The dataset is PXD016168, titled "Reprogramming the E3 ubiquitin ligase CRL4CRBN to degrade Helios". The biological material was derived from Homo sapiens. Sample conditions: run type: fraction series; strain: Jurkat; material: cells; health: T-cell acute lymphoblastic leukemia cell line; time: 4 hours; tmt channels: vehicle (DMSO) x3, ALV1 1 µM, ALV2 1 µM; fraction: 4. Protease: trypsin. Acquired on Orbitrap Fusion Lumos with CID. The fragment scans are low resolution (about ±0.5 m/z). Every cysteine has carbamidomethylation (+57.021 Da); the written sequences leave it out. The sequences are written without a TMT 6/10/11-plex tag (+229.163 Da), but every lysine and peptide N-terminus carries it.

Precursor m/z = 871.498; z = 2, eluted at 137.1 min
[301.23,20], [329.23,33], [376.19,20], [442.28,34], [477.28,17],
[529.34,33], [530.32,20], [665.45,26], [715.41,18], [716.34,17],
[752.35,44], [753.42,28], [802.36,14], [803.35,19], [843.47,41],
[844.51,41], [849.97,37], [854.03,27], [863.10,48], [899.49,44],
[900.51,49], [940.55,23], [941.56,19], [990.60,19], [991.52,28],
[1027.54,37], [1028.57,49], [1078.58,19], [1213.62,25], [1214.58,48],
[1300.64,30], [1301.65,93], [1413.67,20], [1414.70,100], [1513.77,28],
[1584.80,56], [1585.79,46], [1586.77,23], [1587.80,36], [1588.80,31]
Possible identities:
* VLSWQFSSTTK	firm
Chemical formula: C75[13C]8H130N16[15N]2O22 | Theoretical neutral mass: 1740.9816 Da | Matched intensity: 34% | Bonds covered: 9 of 10 | Measured neutral mass: 1740.981 Da | Termini: one end was not made by the enzyme
Fragment ions:
[301.23,20] "a1", [329.23,33] "b1", [376.19,20] "y1", [442.28,34] "b2", [477.28,17] "y2",
[529.34,33] "b3", [530.32,20] "unassigned", [665.45,26] "y4", [715.41,18] "b4", [716.34,17] "unassigned",
[752.35,44] "y5", [753.42,28] "unassigned", [802.36,14] "unassigned", [803.35,19] "unassigned", [843.47,41] "b5",
[844.51,41] "unassigned", [849.97,37] "unassigned", [854.03,27] "unassigned", [863.10,48] "unassigned", [899.49,44] "y6",
[900.51,49] "unassigned", [940.55,23] "unassigned", [941.56,19] "unassigned", [990.60,19] "b6", [991.52,28] "unassigned",
[1027.54,37] "y7", [1028.57,49] "unassigned", [1078.58,19] "unassigned", [1213.62,25] "y8", [1214.58,48] "unassigned",
[1300.64,30] "y9", [1301.65,93] "unassigned", [1413.67,20] "y10", [1414.70,100] "unassigned", [1513.77,28] "unassigned",
[1584.80,56] "unassigned", [1585.79,46] "unassigned", [1586.77,23] "unassigned", [1587.80,36] "unassigned", [1588.80,31] "unassigned"